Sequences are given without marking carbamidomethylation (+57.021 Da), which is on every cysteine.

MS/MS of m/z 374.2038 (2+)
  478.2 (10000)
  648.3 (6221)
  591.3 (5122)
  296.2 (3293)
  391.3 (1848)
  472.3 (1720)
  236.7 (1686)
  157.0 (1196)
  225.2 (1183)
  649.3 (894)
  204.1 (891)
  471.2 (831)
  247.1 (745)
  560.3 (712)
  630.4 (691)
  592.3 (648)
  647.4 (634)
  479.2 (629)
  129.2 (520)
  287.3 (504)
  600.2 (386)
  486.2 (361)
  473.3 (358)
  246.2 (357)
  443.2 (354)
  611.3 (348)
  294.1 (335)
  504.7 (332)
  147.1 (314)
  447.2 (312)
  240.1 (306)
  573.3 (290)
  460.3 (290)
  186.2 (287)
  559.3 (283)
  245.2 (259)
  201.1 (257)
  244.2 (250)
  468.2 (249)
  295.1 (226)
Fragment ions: y3 +ESR = 391.3; y4 +S = 478.2; y5 +L = 591.3; y5²⁺ = 296.2; y6 +G = 648.3; b2 +VG = 157.0; b5 +LSE = 486.2; y2-H2O = 244.2; y2-NH3 = 245.2; y6-H2O = 630.4; b5-H2O = 468.2; y4 13C = 479.2; y5 13C = 592.3; y6 13C = 649.3
Peptide matches:
1. VGLSESR (99%)
Formula: C30H54N10O12
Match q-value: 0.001
Stretches of unproven order: S6-R7

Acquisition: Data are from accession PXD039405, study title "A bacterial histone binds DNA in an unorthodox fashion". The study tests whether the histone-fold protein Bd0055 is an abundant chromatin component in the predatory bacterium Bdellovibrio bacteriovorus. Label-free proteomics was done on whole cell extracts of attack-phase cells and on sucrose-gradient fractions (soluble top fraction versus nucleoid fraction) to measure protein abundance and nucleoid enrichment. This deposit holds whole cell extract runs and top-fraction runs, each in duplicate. Sample details: organism: Bdellovibrio bacteriovorus; material: cells; extract: sucrose gradient top fraction (soluble cytosolic proteins); method: LTQ Orbitrap Velos, CID, 120 min stepped gradient. Proteolytic enzyme: trypsin. The spectra were recorded with CID fragmentation. Fragment masses are of low resolution, good to about 0.5 m/z.